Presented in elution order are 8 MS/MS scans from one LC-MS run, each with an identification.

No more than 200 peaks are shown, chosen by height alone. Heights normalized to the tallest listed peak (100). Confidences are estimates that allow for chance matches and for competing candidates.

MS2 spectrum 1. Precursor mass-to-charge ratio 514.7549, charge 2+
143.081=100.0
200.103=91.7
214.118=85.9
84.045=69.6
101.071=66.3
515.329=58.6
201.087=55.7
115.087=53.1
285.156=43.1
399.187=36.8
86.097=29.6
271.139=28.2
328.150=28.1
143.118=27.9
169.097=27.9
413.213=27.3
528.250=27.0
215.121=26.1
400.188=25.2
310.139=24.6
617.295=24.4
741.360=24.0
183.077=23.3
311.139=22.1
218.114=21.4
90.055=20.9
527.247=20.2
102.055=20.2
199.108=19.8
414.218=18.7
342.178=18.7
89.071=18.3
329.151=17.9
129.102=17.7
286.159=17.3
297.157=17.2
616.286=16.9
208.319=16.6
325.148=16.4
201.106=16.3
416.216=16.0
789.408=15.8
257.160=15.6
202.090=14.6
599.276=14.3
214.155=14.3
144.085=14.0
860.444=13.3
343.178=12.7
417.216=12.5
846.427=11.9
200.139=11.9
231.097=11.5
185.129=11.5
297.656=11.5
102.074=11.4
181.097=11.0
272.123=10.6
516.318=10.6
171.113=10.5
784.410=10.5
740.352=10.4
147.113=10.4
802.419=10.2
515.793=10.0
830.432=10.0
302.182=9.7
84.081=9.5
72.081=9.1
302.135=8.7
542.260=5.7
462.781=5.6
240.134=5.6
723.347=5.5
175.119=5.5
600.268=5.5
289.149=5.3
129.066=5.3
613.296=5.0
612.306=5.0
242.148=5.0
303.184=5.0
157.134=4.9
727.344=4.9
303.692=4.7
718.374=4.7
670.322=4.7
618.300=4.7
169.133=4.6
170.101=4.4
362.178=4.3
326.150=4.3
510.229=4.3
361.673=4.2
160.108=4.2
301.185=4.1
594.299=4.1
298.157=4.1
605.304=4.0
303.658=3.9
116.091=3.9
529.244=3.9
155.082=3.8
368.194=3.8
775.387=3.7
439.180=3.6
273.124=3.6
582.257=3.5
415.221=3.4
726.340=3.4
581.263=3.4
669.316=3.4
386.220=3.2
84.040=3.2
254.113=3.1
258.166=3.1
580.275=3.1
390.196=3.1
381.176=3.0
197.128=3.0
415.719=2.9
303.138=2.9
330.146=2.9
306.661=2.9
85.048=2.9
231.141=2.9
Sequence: AAAAQPTEAQA
Confidence in the match: 99%
Close rivals: -
Modifications: none; Molecular formula: C42H69N13O17; Backbone bonds with an ion: 7 of 10; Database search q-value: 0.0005; Residues the ladder does not order: P6-E8
Peak assignments:
84.05: Imm-E-H2O
85.05: Imm-E-H2O isotope
90.06: y(1)
101.07: Imm-Q
102.06: Imm-E
102.07: Imm-Q isotope
115.09: a(2)
116.09: a(2) isotope
143.08: b(2)
144.09: b(2) isotope
200.10: y(2)-H2O
201.09: y(2)-NH3
201.11: y(2)-H2O isotope
202.09: y(2)-NH3 isotope
214.12: b(3)
215.12: b(3) isotope
218.11: y(2)
257.16: a(4)
258.17: a(4) isotope
271.14: y(3)-H2O
272.12: y(3)-NH3
273.12: y(3)-NH3 isotope
285.16: b(4)
286.16: b(4) isotope
289.15: y(3)
297.16: int. AQP
302.14: int. TEA
303.14: int. TEA isotope
310.14: int. PTE-H2O
328.15: int. PTE
342.18: int. AAAQ
368.19: int. AAQP
399.19: int. PTEA
413.21: b(5)
527.25: int. PTEAQ
616.29: y(6)
726.34: y(7)-H2O
740.35: b(8)

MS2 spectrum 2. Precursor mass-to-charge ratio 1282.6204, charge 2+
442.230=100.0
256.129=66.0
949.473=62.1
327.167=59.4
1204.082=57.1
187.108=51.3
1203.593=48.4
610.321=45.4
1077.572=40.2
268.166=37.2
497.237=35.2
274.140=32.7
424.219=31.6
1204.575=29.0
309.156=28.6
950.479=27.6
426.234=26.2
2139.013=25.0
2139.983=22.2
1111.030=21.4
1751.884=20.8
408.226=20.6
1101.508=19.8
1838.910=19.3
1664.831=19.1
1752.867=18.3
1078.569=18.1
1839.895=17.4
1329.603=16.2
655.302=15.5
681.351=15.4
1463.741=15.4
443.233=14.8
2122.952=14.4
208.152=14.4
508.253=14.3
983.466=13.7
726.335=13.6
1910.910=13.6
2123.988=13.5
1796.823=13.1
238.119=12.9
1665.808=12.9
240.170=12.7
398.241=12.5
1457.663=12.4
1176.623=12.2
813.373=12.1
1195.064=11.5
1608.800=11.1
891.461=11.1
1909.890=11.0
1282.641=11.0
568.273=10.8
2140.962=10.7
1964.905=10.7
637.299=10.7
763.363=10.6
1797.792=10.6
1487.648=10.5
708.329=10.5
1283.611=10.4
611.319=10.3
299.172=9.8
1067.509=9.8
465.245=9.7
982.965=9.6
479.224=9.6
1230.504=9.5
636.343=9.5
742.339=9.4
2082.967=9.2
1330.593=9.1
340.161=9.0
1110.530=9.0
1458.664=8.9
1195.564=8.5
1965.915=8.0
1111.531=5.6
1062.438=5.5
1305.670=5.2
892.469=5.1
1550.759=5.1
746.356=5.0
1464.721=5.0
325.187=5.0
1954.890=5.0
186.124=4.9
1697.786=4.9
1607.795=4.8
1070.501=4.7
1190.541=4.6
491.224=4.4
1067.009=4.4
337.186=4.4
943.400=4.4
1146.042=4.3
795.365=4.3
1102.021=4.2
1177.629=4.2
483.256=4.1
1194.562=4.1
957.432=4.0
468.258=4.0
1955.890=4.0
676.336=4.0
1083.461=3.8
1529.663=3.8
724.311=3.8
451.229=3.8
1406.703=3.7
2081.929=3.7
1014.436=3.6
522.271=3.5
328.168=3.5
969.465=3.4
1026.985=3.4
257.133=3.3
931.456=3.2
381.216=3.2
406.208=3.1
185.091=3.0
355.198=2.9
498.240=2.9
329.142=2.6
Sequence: SSPAVGGDASSGGTGAEVKPGNAPAPASPA
Confidence in the match: 90%
Close rivals: -
Modifications: none; Molecular formula: C106H170N32O42; Backbone bonds with an ion: 11 of 29; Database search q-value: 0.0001; Residues the ladder does not order: S1-V5, G6-A9, S10-A16, P20-N22, P24-P26, P29-A30
Peak assignments:
187.11: y(2)
256.13: y(3)-H2O
257.13: y(3)-H2O isotope
268.17: int. PAV
274.14: y(3)
325.19: int. PAVG
327.17: y(4)-H2O
328.17: y(4)-H2O isotope
337.19: int. APAP
340.16: int. PGNA
355.20: int. SPAV
424.22: b(5)-H2O
442.23: b(5)
443.23: b(5) isotope
497.24: int. PAVGGD
498.24: int. PAVGGD isotope
508.25: int. PGNAPA
610.32: y(7)
611.32: y(7) isotope
681.35: y(8)
742.34: b(9)
931.46: y(11)-H2O
949.47: y(11)
950.48: y(11) isotope
1077.57: y(12)
1078.57: y(12) isotope
1101.51: b(26)-H2O^2+
1110.53: b(26)^2+
1111.03: b(26)^2+ isotope
1111.53: b(26)^2+ 2nd isotope
1146.04: b(27)^2+
1176.62: y(13)
1177.63: y(13) isotope
1305.67: y(14)
1487.65: b(18)
1954.89: b(23)
1955.89: b(23) isotope

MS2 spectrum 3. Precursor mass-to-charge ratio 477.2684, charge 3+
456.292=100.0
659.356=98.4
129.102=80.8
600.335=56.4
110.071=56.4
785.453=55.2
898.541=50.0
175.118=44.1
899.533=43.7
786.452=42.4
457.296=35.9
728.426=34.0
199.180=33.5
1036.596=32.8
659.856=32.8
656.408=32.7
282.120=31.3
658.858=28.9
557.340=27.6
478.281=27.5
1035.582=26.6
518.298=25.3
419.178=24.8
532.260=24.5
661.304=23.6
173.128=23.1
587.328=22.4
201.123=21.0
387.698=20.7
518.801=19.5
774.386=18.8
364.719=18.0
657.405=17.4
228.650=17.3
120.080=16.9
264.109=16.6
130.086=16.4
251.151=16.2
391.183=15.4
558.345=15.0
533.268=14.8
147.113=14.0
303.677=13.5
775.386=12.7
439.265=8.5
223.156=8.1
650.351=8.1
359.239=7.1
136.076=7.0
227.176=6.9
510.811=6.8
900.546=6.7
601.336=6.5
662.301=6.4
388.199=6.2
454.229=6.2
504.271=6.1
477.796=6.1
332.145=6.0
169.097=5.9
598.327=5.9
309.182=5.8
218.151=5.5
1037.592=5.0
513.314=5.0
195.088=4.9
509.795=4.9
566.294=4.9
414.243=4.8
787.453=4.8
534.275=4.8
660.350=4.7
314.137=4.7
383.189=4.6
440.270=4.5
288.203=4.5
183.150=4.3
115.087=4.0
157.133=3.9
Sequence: ISGHHLEVTPAIR
Confidence in the match: 99%
Close rivals: -
Modifications: none; Molecular formula: C63H104N20O18; Backbone bonds with an ion: 11 of 12; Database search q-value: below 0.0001; Residues the ladder does not order: G3-H4
Peak assignments:
110.07: Imm-H
169.10: int. PA
173.13: a(2)
175.12: y(1)
195.09: int. GH
201.12: b(2)
223.16: int. HL-CO
228.65: y(4)^2+
251.15: int. HL
264.11: int. SGH-H2O
282.12: int. SGH
288.20: y(2)
332.15: int. GHH
359.24: y(3)
387.70: b(7)^2+
388.20: b(7)^2+ isotope
419.18: int. SGHH
439.27: y(4)-NH3
440.27: y(4)-NH3 isotope
456.29: y(4)
457.30: y(4) isotope
509.80: y(9)-NH3^2+
518.30: y(9)^2+
518.80: y(9)^2+ isotope
532.26: b(5)
533.27: b(5) isotope
534.28: b(5) 2nd isotope
557.34: y(5)
558.35: y(5) isotope
650.35: y(12)-NH3^2+
656.41: y(6)
658.86: y(12)^2+
774.39: b(7)
775.39: b(7) isotope
785.45: y(7)
786.45: y(7) isotope
787.45: y(7) 2nd isotope
898.54: y(8)
1035.58: y(9)

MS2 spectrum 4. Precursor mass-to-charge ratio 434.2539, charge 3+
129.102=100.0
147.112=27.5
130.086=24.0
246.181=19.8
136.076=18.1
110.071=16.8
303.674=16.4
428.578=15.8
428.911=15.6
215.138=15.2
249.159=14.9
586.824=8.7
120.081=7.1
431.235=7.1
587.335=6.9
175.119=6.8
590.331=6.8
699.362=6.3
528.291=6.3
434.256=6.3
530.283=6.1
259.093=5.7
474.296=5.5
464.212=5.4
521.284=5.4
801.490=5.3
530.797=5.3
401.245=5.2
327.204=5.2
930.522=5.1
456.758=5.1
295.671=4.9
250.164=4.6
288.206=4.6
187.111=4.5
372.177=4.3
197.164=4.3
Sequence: KLEEAGAKVEVK
Confidence in the match: 99%
Close rivals: -
Modifications: none; Molecular formula: C57H101N15O19; Backbone bonds with an ion: 8 of 11; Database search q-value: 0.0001; Residues the ladder does not order: A5-A7, V9-E10
Peak assignments:
129.10: y(1)-H2O
130.09: y(1)-NH3
147.11: y(1)
246.18: y(2)
372.18: int. LEE
401.25: y(8)^2+
428.58: precursor-NH3^3+
428.91: precursor-NH3^3+ isotope
434.26: precursor^3+
456.76: y(9)-H2O^2+
474.30: y(4)
521.28: y(10)-H2O^2+
528.29: b(10)^2+
530.28: y(10)^2+
586.82: y(11)^2+
699.36: b(7)
801.49: y(8)
930.52: y(9)

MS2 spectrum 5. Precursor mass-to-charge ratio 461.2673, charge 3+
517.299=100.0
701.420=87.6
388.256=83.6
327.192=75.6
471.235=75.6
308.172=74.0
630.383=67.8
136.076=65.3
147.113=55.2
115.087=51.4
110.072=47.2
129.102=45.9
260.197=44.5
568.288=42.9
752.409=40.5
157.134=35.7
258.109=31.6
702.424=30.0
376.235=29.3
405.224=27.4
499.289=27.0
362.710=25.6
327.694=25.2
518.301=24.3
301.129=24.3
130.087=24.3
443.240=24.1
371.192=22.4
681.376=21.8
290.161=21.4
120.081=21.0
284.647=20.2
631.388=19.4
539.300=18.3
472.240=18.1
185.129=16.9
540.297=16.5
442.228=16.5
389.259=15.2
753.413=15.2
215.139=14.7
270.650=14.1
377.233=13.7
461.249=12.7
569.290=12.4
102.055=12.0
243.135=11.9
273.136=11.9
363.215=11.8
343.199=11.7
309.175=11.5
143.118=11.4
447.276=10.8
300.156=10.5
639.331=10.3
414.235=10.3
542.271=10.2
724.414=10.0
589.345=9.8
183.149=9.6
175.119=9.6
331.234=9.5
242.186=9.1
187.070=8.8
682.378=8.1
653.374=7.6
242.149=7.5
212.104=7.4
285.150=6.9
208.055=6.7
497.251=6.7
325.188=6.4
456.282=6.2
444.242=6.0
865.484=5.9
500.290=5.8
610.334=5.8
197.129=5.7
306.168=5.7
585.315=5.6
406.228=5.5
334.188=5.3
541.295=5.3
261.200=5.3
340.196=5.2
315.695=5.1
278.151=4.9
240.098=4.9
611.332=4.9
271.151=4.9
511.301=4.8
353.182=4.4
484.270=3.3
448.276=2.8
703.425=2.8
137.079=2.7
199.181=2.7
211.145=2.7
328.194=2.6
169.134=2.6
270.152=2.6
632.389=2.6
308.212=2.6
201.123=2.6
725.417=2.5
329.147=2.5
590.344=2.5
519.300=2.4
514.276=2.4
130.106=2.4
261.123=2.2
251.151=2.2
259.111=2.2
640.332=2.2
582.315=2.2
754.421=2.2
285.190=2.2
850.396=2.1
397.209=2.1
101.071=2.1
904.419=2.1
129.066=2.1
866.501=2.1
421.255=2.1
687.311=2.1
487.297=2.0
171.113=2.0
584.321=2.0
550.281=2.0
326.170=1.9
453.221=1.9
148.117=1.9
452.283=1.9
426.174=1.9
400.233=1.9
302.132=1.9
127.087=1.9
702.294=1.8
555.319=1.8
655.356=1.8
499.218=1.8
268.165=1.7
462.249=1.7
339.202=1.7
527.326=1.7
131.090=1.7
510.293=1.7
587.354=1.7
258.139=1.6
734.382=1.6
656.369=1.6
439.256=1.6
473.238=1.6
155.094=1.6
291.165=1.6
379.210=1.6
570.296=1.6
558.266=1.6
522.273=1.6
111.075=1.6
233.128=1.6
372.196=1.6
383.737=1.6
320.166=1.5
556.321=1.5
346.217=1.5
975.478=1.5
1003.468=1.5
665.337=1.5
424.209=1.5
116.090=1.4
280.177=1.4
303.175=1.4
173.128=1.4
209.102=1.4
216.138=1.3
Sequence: GLHYPIALEGALK
Confidence in the match: 99%
Close rivals: -
Modifications: none; Molecular formula: C65H104N16O17; Backbone bonds with an ion: 11 of 12; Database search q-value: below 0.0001; Residues the ladder does not order: G1-L2
Peak assignments:
101.07: int. GA-CO
102.06: Imm-E
110.07: Imm-H
111.08: Imm-H isotope
129.07: int. GA
129.10: y(1)-H2O
130.09: y(1)-NH3
130.11: y(1)-H2O isotope
131.09: y(1)-NH3 isotope
136.08: Imm-Y
137.08: Imm-Y isotope
143.12: a(2)
147.11: y(1)
148.12: y(1) isotope
157.13: int. IA-CO
171.11: b(2)
183.15: int. PI-CO
185.13: int. IA
187.07: int. EG
211.15: int. PI
215.14: int. LE-CO
233.13: int. YP-CO
240.10: int. EGA-H2O
242.15: int. GAL
242.19: y(2)-H2O
243.14: int. LE
251.15: int. LH
258.11: int. EGA
259.11: int. EGA isotope
260.20: y(2)
261.12: int. YP
261.20: y(2) isotope
273.14: int. HY-CO
280.18: a(3)
284.65: b(5)^2+
285.15: b(5)^2+ isotope
290.16: b(3)-H2O
291.17: b(3)-H2O isotope
300.16: int. LEG
301.13: int. HY
302.13: int. HY isotope
308.17: b(3)
309.18: b(3) isotope
315.70: y(6)^2+
331.23: y(3)
371.19: int. ALEG
372.20: int. ALEG isotope
388.26: y(4)
389.26: y(4) isotope
443.24: a(4)
444.24: a(4) isotope
447.28: y(9)-H2O^2+
453.22: b(4)-H2O
456.28: y(9)^2+
471.24: b(4)
472.24: b(4) isotope
499.29: y(5)-H2O
500.29: y(5)-H2O isotope
517.30: y(5)
518.30: y(5) isotope
519.30: y(5) 2nd isotope
540.30: a(5)
541.30: a(5) isotope
550.28: b(5)-H2O
568.29: b(5)
569.29: b(5) isotope
570.30: b(5) 2nd isotope
630.38: y(6)
631.39: y(6) isotope
632.39: y(6) 2nd isotope
653.37: a(6)
681.38: b(6)
682.38: b(6) isotope
701.42: y(7)
702.42: y(7) isotope
703.43: y(7) 2nd isotope
724.41: a(7)
725.42: a(7) isotope
752.41: b(7)
753.41: b(7) isotope
754.42: b(7) 2nd isotope

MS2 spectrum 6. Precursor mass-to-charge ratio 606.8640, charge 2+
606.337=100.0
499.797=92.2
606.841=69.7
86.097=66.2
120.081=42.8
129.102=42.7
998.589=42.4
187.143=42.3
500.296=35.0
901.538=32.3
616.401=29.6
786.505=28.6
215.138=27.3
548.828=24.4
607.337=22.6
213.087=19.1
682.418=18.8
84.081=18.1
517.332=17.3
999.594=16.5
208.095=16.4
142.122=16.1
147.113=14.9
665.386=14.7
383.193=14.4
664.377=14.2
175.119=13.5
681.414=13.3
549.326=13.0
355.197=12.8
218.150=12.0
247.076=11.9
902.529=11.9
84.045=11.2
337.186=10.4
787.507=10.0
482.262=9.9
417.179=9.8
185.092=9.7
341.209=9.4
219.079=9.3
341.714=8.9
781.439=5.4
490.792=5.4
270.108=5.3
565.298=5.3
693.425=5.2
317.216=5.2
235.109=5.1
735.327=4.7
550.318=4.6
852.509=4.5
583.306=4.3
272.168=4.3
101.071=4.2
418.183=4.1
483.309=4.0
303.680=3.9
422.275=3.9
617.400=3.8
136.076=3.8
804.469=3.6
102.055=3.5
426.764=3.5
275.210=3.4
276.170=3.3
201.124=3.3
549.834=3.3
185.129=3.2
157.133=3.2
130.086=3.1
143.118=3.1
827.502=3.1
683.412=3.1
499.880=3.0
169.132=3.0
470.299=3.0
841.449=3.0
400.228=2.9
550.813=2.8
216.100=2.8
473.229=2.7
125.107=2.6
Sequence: ITPDGLVTVVAK
Confidence in the match: 99%
Close rivals: -
Modifications: none; Molecular formula: C55H97N13O17; Backbone bonds with an ion: 9 of 11; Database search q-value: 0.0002; Residues the ladder does not order: G5-L6, T8-V9
Peak assignments:
84.08: Imm-K-NH3
86.10: Imm-L/I
129.10: y(1)-H2O
130.09: y(1)-NH3
147.11: y(1)
185.09: int. PD-CO
187.14: a(2)
201.12: y(2)-NH3
213.09: int. PD
215.14: b(2)
218.15: y(2)
270.11: int. PDG
317.22: y(3)
383.19: int. PDGL
482.26: int. PDGLV
490.79: y(10)-H2O^2+
499.80: y(10)^2+
500.30: y(10)^2+ isotope
517.33: y(5)
550.32: y(11)^2+
583.31: int. PDGLVT
616.40: y(6)
617.40: y(6) isotope
786.51: y(8)
787.51: y(8) isotope
901.54: y(9)
998.59: y(10)
999.59: y(10) isotope

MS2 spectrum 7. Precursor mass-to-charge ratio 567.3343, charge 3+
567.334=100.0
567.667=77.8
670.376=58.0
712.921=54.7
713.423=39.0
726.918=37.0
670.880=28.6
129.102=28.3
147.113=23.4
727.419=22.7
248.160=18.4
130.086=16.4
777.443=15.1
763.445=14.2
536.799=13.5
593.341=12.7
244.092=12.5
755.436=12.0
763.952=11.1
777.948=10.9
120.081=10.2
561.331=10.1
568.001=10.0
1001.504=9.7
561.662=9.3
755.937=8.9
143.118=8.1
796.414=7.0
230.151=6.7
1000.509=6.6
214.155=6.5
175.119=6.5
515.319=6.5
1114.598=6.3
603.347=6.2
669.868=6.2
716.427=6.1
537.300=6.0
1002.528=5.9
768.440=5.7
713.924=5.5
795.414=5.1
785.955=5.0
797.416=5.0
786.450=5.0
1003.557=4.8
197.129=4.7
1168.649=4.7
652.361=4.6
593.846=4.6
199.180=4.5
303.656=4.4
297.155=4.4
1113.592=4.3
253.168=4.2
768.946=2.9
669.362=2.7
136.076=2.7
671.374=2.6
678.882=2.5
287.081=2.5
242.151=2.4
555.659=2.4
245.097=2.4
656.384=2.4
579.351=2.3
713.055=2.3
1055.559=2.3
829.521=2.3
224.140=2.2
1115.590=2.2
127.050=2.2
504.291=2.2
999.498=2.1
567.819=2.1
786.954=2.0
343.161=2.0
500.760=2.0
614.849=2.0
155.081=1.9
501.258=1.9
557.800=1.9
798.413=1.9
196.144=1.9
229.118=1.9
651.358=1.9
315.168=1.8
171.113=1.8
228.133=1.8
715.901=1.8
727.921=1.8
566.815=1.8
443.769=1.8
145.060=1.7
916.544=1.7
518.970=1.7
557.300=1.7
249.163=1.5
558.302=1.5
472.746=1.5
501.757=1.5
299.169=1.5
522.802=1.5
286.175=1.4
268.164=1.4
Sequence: IREIAFRGEIPGLTK
Confidence in the match: 99%
Close rivals: -
Modifications: none; Molecular formula: C77H130N22O21; Backbone bonds with an ion: 7 of 14; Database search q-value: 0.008; Residues the ladder does not order: I1-R2, E3-R7, G8-E9, P11-G12
Peak assignments:
120.08: Imm-F
129.10: y(1)-H2O
130.09: y(1)-NH3
143.12: int. GL-CO
147.11: y(1)
155.08: int. PG
171.11: int. GL
230.15: y(2)-H2O
248.16: y(2)
249.16: y(2) isotope
253.17: b(2)-NH3
268.16: int. IPG
443.77: b(7)^2+
515.32: y(5)
536.80: b(9)^2+
537.30: b(9)^2+ isotope
561.33: precursor-H2O^3+
561.66: precursor-H2O^3+ isotope
567.33: precursor^3+
567.67: precursor^3+ isotope
568.00: precursor^3+ 2nd isotope
593.34: b(10)^2+
593.85: b(10)^2+ isotope
670.38: b(12)^2+
670.88: b(12)^2+ isotope
715.90: y(13)^2+
726.92: b(13)^2+
727.42: b(13)^2+ isotope
727.92: b(13)^2+ 2nd isotope
768.44: b(14)-H2O^2+
768.95: b(14)-H2O^2+ isotope
777.44: b(14)^2+
777.95: b(14)^2+ isotope
1055.56: b(9)-NH3
1168.65: b(10)-NH3
Apparently also in the isolation window: GDAVQLIGFGSFGSGKR (3+, m/z 565.97): y(1) 175.12, b(3) 244.09, b(4) 343.16, y(5) 504.29, y(6) 651.36, y(8) 795.41, y(10) 999.50

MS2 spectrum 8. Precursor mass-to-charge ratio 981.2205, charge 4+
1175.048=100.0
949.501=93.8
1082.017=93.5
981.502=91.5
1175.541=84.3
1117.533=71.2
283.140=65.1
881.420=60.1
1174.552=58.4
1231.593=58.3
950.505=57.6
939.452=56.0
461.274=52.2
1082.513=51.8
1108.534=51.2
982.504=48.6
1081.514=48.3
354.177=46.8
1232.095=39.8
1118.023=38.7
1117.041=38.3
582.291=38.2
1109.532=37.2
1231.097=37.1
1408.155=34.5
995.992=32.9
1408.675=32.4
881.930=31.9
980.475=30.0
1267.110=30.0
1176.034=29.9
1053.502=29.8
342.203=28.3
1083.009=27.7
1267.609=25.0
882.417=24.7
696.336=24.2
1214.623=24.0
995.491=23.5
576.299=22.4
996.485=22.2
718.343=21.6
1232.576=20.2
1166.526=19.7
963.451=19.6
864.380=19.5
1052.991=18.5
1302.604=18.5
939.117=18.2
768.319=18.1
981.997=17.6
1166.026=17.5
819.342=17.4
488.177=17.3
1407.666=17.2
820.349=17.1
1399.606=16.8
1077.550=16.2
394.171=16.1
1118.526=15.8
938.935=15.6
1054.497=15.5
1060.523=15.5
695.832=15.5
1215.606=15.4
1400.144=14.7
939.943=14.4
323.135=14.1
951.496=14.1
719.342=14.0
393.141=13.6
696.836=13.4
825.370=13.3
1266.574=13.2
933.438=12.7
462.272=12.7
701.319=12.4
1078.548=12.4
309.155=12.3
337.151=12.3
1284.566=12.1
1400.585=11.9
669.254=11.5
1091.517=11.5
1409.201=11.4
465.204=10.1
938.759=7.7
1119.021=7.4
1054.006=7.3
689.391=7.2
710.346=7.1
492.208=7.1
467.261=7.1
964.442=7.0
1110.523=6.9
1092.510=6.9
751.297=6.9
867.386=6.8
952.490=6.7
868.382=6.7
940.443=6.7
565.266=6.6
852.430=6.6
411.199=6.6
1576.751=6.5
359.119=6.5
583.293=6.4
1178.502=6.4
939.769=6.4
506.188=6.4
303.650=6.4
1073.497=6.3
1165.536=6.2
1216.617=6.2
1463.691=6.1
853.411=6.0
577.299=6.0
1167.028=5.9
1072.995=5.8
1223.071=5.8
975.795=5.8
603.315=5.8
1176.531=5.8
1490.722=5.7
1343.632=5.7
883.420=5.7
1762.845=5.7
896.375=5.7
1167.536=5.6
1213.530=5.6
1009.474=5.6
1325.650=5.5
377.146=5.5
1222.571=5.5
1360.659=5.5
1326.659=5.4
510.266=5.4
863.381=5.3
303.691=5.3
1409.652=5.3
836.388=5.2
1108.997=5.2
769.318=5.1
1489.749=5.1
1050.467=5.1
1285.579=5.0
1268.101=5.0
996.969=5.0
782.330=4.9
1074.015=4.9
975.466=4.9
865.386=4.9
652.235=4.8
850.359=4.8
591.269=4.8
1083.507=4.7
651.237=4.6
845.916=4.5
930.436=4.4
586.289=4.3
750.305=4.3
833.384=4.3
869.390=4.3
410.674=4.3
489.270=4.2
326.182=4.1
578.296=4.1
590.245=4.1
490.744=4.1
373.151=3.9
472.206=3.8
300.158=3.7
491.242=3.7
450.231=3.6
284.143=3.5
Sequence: VIEFNDYVQPNAALDAGDLDANSFQHQPYLDSQVK
Confidence in the match: 99%
Close rivals: -
Modifications: none; Molecular formula: C174H257N45O59; Backbone bonds with an ion: 23 of 34; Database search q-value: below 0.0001; Residues the ladder does not order: V1-E3, V8-Q9, P10-A13, D20-A21, F24-Q25, S32-K35
Peak assignments:
283.14: int. PNA
284.14: int. PNA isotope
300.16: int. ALD
342.20: b(3)
354.18: int. PNAA
359.12: int. DAGD
377.15: int. FND
393.14: int. NDY
411.20: int. QPNA
461.27: y(4)
462.27: y(4) isotope
467.26: int. PNAAL
489.27: b(4)
492.21: int. NDYV
506.19: int. EFND
576.30: y(5)
577.30: y(5) isotope
582.29: int. PNAALD
583.29: int. PNAALD isotope
586.29: b(5)-NH3
603.32: b(5)
689.39: y(6)
701.32: b(6)-NH3
718.34: b(6)
719.34: b(6) isotope
845.92: y(14)^2+
852.43: y(7)
853.41: a(7)
863.38: b(7)-H2O
864.38: b(7)-NH3
865.39: b(7)-NH3 isotope
881.42: b(7)
882.42: b(7) isotope
883.42: b(7) 2nd isotope
930.44: y(16)-NH3^2+
938.94: y(16)^2+
949.50: y(8)
950.51: y(8) isotope
963.45: b(8)-NH3
995.49: y(17)^2+
995.99: y(17)^2+ isotope
996.49: y(17)^2+ 2nd isotope
1052.99: y(18)^2+
1053.50: y(18)^2+ isotope
1054.01: y(18)^2+ 2nd isotope
1060.52: y(9)-NH3
1073.00: y(19)-NH3^2+
1073.50: y(19)-NH3^2+ isotope
1077.55: y(9)
1078.55: y(9) isotope
1081.51: y(19)^2+
1082.02: y(19)^2+ isotope
1082.51: y(19)^2+ 2nd isotope
1083.01: y(19)^2+ 3rd isotope
1091.52: b(9)-NH3
1108.53: b(9)
1109.53: b(9) isotope
1117.04: y(20)^2+
1117.53: y(20)^2+ isotope
1165.54: y(21)-H2O^2+
1166.03: y(21)-NH3^2+
1166.53: y(21)-NH3^2+ isotope
1167.03: y(21)-NH3^2+ 2nd isotope
1167.54: y(21)-NH3^2+ 3rd isotope
1174.55: y(21)^2+
1175.05: y(21)^2+ isotope
1175.54: y(21)^2+ 2nd isotope
1176.03: y(21)^2+ 3rd isotope
1214.62: y(10)
1222.57: y(22)-NH3^2+
1223.07: y(22)-NH3^2+ isotope
1231.10: y(22)^2+
1231.59: y(22)^2+ isotope
1232.10: y(22)^2+ 2nd isotope
1302.60: b(11)-NH3
1325.65: y(11)-NH3
1326.66: y(11)-NH3 isotope
1407.67: y(26)^2+
1489.75: y(12)
1576.75: y(13)

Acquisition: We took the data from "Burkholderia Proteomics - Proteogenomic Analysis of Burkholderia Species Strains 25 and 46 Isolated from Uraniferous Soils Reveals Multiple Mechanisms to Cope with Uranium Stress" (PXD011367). The origin of the sample is Burkholderia sp. H5.7(2011). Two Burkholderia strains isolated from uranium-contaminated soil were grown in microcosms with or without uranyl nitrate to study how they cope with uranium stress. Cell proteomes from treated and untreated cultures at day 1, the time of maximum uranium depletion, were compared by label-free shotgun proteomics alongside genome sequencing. Experimental condition: strain: SRS-46; genome: SAMN08567954; material: cells; treatment: untreated (no uranium); dose: 0 µM uranium; time: 1 day; medium: 4 M medium with 0.04% yeast extract. Digest: trypsin. Which instrument? Q Exactive.